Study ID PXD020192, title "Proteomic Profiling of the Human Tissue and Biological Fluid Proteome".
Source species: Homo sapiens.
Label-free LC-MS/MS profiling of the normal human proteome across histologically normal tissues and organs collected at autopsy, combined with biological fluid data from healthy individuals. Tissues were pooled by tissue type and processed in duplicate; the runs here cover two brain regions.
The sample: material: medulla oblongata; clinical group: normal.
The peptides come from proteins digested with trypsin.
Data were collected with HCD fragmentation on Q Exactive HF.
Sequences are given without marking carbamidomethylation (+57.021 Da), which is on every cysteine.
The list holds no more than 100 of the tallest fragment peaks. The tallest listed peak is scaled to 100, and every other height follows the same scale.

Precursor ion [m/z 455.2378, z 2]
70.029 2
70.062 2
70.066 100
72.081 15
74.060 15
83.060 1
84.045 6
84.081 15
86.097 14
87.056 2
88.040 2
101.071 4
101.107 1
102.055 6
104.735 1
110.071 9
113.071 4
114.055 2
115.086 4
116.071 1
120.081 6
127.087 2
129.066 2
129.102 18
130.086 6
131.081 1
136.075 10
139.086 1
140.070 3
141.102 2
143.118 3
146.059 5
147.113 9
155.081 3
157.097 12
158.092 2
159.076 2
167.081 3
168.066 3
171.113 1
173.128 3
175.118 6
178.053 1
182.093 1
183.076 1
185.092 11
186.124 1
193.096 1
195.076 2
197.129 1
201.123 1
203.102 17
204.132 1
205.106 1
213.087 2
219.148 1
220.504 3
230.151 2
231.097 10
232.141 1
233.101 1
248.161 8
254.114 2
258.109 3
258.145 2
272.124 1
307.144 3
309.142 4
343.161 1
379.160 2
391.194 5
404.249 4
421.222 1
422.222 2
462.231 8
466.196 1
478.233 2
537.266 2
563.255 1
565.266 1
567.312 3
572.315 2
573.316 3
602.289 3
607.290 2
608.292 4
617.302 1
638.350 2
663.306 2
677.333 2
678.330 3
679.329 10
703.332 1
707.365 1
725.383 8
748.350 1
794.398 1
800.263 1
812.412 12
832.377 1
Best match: PSSAYGVTK, probability 0.99
PTMs: none
Chemical formula: C40H64N10O14
Calculated monoisotopic mass: 908.4603 Da
Residues the ladder does not order: G6-V7
Fragment annotation: 70.07 [immonium P]; 72.08 [immonium V]; 74.06 [immonium T]; 84.08 [immonium K-NH3]; 101.11 [immonium K]; 129.10 [y1-H2O]; 130.09 [y1-NH3]; 131.08 [int SA-CO]; 136.08 [immonium Y]; 147.11 [y1]; 157.10 [a2]; 159.08 [int SA]; 167.08 [b2-H2O]; 173.13 [int VT-CO]; 185.09 [b2]; 201.12 [int VT]; 230.15 [y2-H2O]; 248.16 [y2]; 254.11 [b3-H2O]; 258.15 [int GVT]; 272.12 [b3]; 343.16 [b4]; 379.16 [int SAYG]; 391.19 [int AYGV]; 404.25 [y4]; 567.31 [y5]; 638.35 [y6]; 707.37 [y7-H2O]; 725.38 [y7]; 794.40 [y8-H2O]; 812.41 [y8]